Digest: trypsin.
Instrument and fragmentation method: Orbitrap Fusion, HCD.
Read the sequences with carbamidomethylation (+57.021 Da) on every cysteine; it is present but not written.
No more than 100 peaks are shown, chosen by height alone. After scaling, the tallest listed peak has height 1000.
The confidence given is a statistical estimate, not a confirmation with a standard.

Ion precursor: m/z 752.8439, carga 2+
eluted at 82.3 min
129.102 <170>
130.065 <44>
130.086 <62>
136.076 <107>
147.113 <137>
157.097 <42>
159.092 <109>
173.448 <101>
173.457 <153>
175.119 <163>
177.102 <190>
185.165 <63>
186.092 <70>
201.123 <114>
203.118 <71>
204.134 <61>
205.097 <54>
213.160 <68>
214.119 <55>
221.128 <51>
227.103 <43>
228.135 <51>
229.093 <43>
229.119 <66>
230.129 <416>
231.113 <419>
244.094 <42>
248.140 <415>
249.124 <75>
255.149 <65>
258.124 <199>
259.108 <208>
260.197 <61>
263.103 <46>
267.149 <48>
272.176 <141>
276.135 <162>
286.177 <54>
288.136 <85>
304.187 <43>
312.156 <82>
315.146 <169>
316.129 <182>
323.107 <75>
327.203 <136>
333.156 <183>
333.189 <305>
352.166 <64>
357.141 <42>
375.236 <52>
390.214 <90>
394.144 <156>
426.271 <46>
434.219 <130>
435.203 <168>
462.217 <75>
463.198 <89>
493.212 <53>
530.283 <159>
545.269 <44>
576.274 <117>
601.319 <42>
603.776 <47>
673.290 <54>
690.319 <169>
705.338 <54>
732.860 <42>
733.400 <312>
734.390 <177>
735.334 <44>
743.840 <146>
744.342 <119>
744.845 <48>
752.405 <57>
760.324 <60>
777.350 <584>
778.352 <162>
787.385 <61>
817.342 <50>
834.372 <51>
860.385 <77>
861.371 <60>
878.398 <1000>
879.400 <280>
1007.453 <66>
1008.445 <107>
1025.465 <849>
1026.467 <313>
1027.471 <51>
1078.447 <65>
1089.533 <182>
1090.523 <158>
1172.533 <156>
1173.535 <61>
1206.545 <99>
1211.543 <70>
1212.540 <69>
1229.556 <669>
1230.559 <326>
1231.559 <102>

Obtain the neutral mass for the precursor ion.
1503.673 Da, which is the difference m/z − 1.00728 multiplied by 2.

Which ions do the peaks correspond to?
[(175.119, "y(1) +R"), (333.189, "y(3) +GT"), (576.274, "y(5) +NE"), (690.319, "y(6) +N"), (777.350, "y(7) +S"), (878.398, "y(8) +T"), (1025.465, "y(9) +F"), (1172.533, "y(10) +F"), (1229.556, "y(11) +G"), (276.135, "b(2) +QF"), (333.156, "b(3) +G"), (673.290, "y(6)-NH3"), (760.324, "y(7)-NH3"), (860.385, "y(8)-H2O"), (861.371, "y(8)-NH3"), (1007.453, "y(9)-H2O"), (1008.445, "y(9)-NH3"), (1211.543, "y(11)-H2O"), (258.124, "b(2)-H2O"), (259.108, "b(2)-NH3"), (315.146, "b(3)-H2O"), (316.129, "b(3)-NH3"), (462.217, "b(4)-H2O"), (463.198, "b(4)-NH3"), (248.140, "a(2)"), (743.840, "p-H2O++"), (177.102, "internal FG-CO"), (205.097, "internal FG"), (221.128, "internal FT-CO"), (229.093, "internal NN"), (231.113, "internal FT-H2O"), (244.094, "internal NE"), (249.124, "internal FT"), (352.166, "internal FGF"), (744.342, "p-H2O++ isotope"), (744.845, "p-H2O++ 2nd isotope"), (778.352, "y(7) isotope"), (879.400, "y(8) isotope"), (1026.467, "y(9) isotope"), (1027.471, "y(9) 2nd isotope"), (1173.535, "y(10) isotope"), (1212.540, "y(11)-H2O isotope"), (1230.559, "y(11) isotope"), (1231.559, "y(11) 2nd isotope")]

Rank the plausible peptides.
QFGFFTSNNEGTR
Conf.: very high

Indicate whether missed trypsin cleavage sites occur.
No.

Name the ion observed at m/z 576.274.
The peak at m/z 576.274 is assigned to y(5), which represents the last 5 residues (NEGTR), charge 1+.